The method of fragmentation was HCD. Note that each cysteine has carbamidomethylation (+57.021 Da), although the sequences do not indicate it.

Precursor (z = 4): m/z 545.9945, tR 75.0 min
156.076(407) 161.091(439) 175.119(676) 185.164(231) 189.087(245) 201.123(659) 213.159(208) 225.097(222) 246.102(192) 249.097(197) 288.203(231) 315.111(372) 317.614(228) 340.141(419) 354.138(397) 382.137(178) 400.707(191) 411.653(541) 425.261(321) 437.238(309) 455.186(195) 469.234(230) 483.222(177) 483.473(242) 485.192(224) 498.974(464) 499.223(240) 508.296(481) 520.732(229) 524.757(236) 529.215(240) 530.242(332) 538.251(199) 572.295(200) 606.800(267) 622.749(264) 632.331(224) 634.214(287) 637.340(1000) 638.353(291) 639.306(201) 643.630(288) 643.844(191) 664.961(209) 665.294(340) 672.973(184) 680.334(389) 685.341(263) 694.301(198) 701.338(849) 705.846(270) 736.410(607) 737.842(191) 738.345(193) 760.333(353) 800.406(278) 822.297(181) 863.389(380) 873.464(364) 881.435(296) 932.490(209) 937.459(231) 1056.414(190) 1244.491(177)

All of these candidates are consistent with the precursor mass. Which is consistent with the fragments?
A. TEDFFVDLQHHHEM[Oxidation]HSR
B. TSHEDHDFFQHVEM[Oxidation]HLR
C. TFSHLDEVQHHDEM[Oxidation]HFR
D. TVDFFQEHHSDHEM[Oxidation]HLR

Candidate B. The b and y ion matches total 1 for A, 21 for B, 2 for C and 8 for D.

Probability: 99%
Peak labels:
- 161.09: a2+
- 175.12: y1+
- 189.09: b2+
- 288.20: y2+
- 354.14: b6++
- 382.14: internal HED
- 400.71: y6++
- 411.65: b7++
- 425.26: y3+
- 437.24: y7-CH4SO++
- 455.19: b4+
- 469.23: y7++
- 485.19: b8++
- 498.97: y15++++
- 499.22: y15++++ 13C
- 508.30: y4-CH4SO+
- 520.73: y16++++
- 524.76: y8-NH3++
- 572.30: y4+
- 606.80: y9++
- 622.75: b10++
- 637.34: y5-CH4SO+
- 664.96: y15+++
- 665.29: y15+++ 13C
- 680.33: y10++
- 701.34: y5+
- 705.85: y11-CH4SO++
- 736.41: y6-CH4SO+
- 737.84: y11++
- 738.35: y11++ 13C
- 800.41: y6+
- 822.30: b7+
- 873.46: y7-CH4SO+
- 937.46: y7+
- 1244.49: b10+